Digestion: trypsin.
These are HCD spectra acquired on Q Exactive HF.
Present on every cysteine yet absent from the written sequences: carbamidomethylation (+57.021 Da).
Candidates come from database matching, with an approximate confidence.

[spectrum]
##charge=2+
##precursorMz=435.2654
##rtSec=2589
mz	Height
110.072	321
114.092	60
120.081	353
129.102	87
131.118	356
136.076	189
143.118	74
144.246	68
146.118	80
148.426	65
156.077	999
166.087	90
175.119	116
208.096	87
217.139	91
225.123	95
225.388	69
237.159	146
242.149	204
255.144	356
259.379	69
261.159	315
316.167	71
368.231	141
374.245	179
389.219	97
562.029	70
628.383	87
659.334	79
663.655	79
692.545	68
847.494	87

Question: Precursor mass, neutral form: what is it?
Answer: 868.516 Da, obtained as 2 × (m/z − 1.00728).

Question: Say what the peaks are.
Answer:
110.072  immonium H
120.081  immonium F
156.077  y1
225.123  b2-NH3
242.149  b2
255.144  y2
261.159  internal-FI
368.231  y3
374.245  internal-FII
389.219  b3
628.383  y5

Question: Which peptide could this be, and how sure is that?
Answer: IQFIIVH
Probability: 0.98
Alternatives: none

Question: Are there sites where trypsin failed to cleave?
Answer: None.

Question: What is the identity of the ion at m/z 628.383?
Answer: mz=628.383; ion=y5; description=the last 5 residues (FIIVH), charge 1+